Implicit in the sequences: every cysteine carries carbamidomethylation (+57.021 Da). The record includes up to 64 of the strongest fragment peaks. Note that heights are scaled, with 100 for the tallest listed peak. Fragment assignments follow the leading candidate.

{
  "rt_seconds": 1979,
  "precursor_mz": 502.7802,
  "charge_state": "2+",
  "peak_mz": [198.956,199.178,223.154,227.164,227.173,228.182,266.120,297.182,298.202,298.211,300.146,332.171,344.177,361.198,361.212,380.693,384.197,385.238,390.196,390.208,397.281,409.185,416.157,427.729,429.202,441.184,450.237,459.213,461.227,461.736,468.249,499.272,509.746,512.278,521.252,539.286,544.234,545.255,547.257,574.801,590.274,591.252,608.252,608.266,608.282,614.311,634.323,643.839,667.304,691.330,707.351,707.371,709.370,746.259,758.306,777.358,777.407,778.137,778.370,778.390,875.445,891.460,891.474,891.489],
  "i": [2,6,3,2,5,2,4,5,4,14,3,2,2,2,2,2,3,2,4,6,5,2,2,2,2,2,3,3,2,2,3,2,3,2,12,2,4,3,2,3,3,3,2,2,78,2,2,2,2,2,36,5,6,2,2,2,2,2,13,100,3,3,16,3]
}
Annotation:
ion	m/z
y4	390.208
y5	521.252
y6	608.282
y7	707.351
y8	778.390
y9	891.474
b2	227.173
b3	298.211
b4	397.281
y6-H2O	590.274
y6-NH3	591.252
y8-H2O(2+)	380.693
a2	199.178
Best candidate: IIAVSMGTGR [high]
Matched intensity: 67%
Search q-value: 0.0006
Order not fixed by the main ion series: G7-R10

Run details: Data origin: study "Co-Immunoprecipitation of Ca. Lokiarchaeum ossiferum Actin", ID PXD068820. Biological source: Candidatus Lokiarchaeum ossiferum. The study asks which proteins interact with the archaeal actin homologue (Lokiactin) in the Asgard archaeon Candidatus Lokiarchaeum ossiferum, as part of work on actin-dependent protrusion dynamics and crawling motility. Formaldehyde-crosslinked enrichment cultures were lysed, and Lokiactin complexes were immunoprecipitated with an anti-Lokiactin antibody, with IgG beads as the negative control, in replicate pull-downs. Experimental condition: material: formaldehyde-crosslinked cell lysate; treatment: IgG beads (control); extract: immunoprecipitation, on-bead digest. The protease used was trypsin. Instrument | timsTOF HT.